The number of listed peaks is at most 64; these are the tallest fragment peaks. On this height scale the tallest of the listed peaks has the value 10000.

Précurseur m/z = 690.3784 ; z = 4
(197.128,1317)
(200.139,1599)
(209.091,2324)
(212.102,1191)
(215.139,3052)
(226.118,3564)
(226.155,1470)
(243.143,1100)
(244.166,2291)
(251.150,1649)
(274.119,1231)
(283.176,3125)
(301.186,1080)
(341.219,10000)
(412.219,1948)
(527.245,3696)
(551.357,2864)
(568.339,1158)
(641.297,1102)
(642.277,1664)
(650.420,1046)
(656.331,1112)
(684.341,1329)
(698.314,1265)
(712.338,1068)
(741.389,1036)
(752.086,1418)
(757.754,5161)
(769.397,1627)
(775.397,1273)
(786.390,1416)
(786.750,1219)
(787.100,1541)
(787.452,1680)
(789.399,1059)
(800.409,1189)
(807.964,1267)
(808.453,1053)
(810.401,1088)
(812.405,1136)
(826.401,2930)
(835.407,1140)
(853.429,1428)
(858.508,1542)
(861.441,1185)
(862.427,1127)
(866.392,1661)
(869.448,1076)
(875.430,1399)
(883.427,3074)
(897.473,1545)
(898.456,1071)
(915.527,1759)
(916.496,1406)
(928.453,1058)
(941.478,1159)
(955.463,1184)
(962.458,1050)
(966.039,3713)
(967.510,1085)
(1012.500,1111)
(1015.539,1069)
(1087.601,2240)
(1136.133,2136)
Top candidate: LTWSPGSVTNTSLAHELWKVPLPPK (confidence 0.99)
Mass error: -0.3 ppm
Share of listed intensity explained: 37%
Cleavages seen: 12 of 24
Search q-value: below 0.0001
Source protein: Trinucleotide repeat-containing gene 6A protein (Tnrc6a, Q3UHK8)
Species: Mus musculus
Precursor neutral mass: 2757.484 Da
Stretches of unproven order: L1-T2, G6-V8, S12-K19, P21-L22, P24-K25
Fragment assignments: 197.128: b2-H2O; 215.139: b2; 226.155: y2-H2O; 244.166: y2; 341.219: y3; 551.357: y5; 650.420: y6; 757.754: y21^3+; 786.750: y22^3+; 807.964: y14^2+; 810.401: b8-H2O; 858.508: y15^2+; 915.527: y16^2+; 966.039: y17^2+; 1087.601: y20^2+; 1136.133: y21^2+

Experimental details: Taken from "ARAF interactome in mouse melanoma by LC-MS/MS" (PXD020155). Organism of origin: Mus musculus. Sample conditions: strain: NRAS-mutated mouse melanoma cells; material: cultured melanoma cells; medium: HAM F-12 with 10% fetal bovine serum; extract: anti-ARAF immunoprecipitation, on-bead tryptic digest. Digest: trypsin. The peptide ions were fragmented by HCD; the mass spectrometer was Q Exactive HF-X.